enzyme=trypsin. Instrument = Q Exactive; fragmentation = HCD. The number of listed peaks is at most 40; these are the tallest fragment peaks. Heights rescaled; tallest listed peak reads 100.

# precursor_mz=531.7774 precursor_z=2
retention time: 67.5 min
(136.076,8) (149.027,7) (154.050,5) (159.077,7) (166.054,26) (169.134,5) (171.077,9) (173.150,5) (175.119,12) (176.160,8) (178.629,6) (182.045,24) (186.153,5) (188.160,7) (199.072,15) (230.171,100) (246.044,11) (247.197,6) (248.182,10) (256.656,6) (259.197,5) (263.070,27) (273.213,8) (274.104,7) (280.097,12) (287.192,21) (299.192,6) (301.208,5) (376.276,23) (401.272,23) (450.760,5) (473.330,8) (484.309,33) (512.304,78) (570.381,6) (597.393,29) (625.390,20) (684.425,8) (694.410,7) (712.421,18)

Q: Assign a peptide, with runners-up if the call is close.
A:
#1 (tmt)-GPQISANM(ox) | secure

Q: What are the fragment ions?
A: 166.054 is y(1); 230.171 is whole tag; 259.197 is a(1); 263.070 is y(2)-NH3; 280.097 is y(2); 287.192 is b(1); 484.309 is a(3); 512.304 is b(3); 597.393 is a(4); 625.390 is b(4); 684.425 is a(5); 694.410 is b(5)-H2O; 712.421 is b(5)